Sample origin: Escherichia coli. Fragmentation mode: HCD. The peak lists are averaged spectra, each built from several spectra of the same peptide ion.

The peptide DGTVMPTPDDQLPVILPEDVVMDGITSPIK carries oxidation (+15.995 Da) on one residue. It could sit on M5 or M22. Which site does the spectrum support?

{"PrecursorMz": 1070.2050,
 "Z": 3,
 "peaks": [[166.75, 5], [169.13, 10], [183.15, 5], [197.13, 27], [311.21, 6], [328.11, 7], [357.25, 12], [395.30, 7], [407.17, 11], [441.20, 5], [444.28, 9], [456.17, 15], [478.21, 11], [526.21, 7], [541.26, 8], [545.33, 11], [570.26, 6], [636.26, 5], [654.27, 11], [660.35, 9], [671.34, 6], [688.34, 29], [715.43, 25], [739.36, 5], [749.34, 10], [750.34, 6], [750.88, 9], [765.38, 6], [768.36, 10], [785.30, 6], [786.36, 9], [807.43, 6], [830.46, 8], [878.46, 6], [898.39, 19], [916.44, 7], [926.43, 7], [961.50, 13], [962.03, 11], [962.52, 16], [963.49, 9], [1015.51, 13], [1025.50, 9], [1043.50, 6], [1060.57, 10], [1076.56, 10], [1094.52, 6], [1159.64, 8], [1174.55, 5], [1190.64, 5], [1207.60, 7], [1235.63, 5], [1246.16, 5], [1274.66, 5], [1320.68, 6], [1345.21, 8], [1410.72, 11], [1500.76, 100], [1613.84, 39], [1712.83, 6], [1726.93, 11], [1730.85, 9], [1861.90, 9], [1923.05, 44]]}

Compatible with y14 at 1500.76, y15 at 1613.84 and y18 at 1923.05: M5. Not compatible: M22. The residue carrying it is M5: DGTVM(ox)PTPDDQLPVILPEDVVMDGITSPIK.

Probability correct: 0.99
Annotation: 357.25 (y3), 444.28 (y4), 545.33 (y5), 715.43 (y7), 830.46 (y8), 961.50 (y9), 1060.57 (y10), 1159.64 (y11), 1274.66 (y12), 1500.76 (y14), 750.88 (y14^2+), 1613.84 (y15), 807.43 (y15^2+), 1726.93 (y16), 1923.05 (y18), 962.03 (y18^2+), 1246.16 (y23^2+), 1345.21 (y25^2+), 169.13 (int. PV-28), 197.13 (int. PV), 328.11 (int. PDD), 441.20 (int. PEDV), 456.17 (int. PDDQ), 526.21 (int. PTPDD), 654.27 (int. PTPDDQ), 962.52 (y18^2+ isotope)